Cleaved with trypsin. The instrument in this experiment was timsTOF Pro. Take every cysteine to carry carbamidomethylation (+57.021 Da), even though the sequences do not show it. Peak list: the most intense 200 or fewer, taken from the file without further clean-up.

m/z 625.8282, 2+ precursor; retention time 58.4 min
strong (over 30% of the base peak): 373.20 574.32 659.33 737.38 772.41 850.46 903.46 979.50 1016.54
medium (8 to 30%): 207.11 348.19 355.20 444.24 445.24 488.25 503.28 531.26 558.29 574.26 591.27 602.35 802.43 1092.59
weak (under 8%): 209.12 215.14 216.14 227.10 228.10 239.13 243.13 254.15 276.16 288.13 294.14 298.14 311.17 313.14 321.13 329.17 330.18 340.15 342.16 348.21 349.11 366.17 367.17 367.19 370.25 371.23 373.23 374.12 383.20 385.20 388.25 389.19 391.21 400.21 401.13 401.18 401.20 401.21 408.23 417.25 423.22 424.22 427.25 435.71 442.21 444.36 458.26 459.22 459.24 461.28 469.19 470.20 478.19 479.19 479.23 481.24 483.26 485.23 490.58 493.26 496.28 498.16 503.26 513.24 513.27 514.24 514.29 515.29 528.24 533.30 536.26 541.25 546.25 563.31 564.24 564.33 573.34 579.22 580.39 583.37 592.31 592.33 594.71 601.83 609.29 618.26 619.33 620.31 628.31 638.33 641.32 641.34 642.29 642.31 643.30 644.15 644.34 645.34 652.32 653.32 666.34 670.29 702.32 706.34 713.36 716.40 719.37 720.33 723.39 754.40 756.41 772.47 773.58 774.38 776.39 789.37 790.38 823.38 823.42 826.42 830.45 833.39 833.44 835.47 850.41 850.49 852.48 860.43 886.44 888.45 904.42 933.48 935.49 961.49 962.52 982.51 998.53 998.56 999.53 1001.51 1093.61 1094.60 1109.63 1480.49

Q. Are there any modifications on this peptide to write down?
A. The answer is no.

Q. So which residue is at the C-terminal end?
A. Lysine (K).

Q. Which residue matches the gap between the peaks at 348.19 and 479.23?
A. Gap of 131.04 observed, consistent with residue mass 131.04 for methionine (M).

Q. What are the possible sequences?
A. {"SFLMLTNAPEK": 0.99}

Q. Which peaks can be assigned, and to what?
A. y7 772.41 | y8 903.46 | y6 659.33 | y9 1016.54 | y3 373.20 | b3 348.19 | y5 558.29 | a2 207.11 | y4 444.24 | y3-H2O 355.20 | y4 M+1 445.24 | y5-NH3 541.25 | y7-H2O 754.40 | y8-NH3 886.44 | b4 479.23 | b7-NH3 790.38 | y6-H2O 641.32 | y6-NH3 642.31 | y2 276.16 | b8-H2O 860.43 | b3-H2O 330.18 | internal-LT 215.14 | internal-PE 227.10 | y9-H2O 998.53 | internal-APE 298.14 | b5 592.31 | y9-H2O M+1 999.53
Further peaks fit a co-eluting peptide: SALQLYADQLK, 2+, precursor 625.34. Ions: y3 388.25 | y4 503.28 | y5 574.32 | y6 737.38 | y7 850.46